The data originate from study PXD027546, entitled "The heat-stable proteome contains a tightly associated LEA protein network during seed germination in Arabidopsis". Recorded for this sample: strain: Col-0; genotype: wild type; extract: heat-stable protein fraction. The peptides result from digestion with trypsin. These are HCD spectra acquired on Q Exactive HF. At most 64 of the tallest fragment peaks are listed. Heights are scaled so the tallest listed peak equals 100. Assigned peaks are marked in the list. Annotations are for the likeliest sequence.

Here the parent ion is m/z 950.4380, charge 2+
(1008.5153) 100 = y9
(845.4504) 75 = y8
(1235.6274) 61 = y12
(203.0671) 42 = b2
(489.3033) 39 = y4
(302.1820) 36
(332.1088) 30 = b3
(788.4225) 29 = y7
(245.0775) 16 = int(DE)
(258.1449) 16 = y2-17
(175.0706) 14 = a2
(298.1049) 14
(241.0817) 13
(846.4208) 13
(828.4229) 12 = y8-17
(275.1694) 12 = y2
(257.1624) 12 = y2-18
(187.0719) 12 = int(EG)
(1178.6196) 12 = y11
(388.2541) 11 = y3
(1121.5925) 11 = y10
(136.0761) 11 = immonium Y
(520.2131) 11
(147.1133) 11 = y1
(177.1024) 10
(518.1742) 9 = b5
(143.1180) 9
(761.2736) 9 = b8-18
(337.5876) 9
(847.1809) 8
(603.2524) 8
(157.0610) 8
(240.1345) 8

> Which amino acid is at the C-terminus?
It is lysine (K).

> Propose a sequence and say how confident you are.
SDEEGFGGIYGGNQTLQK 99%